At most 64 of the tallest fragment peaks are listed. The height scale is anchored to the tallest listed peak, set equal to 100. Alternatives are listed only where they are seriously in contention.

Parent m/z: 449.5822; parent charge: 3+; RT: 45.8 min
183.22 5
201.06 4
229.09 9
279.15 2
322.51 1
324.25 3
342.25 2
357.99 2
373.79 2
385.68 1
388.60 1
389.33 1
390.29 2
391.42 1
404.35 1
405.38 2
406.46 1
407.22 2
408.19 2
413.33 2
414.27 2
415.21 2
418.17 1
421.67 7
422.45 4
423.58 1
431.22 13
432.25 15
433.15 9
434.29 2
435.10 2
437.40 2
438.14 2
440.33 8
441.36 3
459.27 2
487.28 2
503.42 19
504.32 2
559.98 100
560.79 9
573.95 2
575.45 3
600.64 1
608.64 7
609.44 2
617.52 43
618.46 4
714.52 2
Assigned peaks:
y9++	559.98
y5 or y10++	617.52
y4	503.42
b2	229.09
b3-H2O	324.25
y9+++	373.79
y4 13C	504.32
Best match: LDLYKPNLNEK, probability 0.99
Elemental formula: C61H99N15O19; Precursor error: +0.4 ppm; Matched intensity: 57%; Observed mass: 1345.725 Da; Stretches of unproven order: L1-D2, L3-N7, L8-K11

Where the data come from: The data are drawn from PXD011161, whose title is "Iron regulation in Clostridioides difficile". Sampled organism(s): Clostridioides difficile 050-P50-2011. Sample conditions: material: cells (cytoplasmic proteome); genotype: wild type; treatment: high iron; dose: 15 µM iron; time: exponential growth phase; medium: Clostridium difficile minimal medium (CDMM). For digestion, trypsin was used. Fragment spectra were generated by CID and measured on LTQ Orbitrap Elite. Fragments were measured at unit resolution, so match them within 0.5 m/z.